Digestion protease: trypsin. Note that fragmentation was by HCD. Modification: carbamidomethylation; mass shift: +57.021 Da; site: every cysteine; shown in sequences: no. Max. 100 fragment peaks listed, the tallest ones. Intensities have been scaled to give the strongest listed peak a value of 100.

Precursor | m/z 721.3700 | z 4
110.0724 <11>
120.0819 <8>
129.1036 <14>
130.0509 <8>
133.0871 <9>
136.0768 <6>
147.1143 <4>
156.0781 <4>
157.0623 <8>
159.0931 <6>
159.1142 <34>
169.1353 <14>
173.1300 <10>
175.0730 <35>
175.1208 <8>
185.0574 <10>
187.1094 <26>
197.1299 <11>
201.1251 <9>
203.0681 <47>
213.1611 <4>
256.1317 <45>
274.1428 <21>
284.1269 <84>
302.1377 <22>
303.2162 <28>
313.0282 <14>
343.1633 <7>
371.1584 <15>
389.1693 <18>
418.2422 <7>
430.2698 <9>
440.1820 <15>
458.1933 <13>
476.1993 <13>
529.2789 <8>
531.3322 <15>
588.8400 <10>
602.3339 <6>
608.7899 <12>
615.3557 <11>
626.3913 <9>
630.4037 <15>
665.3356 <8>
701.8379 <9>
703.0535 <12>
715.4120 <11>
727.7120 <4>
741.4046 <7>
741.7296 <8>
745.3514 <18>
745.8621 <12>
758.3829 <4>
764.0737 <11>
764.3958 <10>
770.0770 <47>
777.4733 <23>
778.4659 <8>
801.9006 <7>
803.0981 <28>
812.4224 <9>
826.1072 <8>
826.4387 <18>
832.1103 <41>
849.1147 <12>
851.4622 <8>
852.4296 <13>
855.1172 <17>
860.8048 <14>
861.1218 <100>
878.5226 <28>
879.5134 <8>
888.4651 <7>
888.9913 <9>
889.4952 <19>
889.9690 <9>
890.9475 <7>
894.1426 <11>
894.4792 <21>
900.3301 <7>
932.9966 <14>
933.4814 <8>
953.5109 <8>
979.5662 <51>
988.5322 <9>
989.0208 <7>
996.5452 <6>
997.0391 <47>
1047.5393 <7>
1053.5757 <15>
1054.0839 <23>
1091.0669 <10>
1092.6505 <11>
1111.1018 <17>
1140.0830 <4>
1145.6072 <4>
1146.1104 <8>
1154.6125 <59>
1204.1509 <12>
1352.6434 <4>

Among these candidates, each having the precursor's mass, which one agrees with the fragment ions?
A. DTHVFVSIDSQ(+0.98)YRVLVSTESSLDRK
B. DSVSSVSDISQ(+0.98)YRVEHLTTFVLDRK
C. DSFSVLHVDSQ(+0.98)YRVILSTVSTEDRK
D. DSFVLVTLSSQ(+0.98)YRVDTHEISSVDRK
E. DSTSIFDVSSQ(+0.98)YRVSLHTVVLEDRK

B: DSVSSVSDISQ(+0.98)YRVEHLTTFVLDRK. Matched b and y ions: 4 for A, 26 for B, 6 for C, 7 for D and 6 for E.

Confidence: probable
Matched peaks: 861.12 y22+++; 284.13 b3-H2O+; 1154.61 y19++; 979.57 y8+; 997.04 y16++; 203.07 b2+; 770.08 y19+++; 832.11 y21+++; 175.07 a2+; 159.11 SV-CO internal; 303.22 y2+; 803.10 y20+++; 878.52 y7+; 187.11 SV internal; 1054.08 y17++ iso1; 777.47 y6+; 302.14 b3+; 894.48 y23+++ iso1; 274.14 a3+; 889.50 y14++ iso1; 389.17 b4+; 1111.10 y18++; 1053.58 y17++; 371.16 b4-H2O+; 630.40 y5+; 531.33 y4+; 129.10 y1-H2O+; 458.19 b5-H2O+; 476.20 b5+; 1204.15 y20++; 110.07 H immonium; 1092.65 y9+; 894.14 y23+++; 615.36 y10++; 185.06 b2-H2O+; 173.13 IS-CO internal; 888.99 y14++; 201.13 IS internal; 988.53 y16-NH3++; 953.51 y15++; 1146.11 y19-NH3++; 120.08 F immonium; 418.24 y3+; 136.08 Y immonium; 213.16 VL internal; 147.11 y1+; 1145.61 y19-H2O++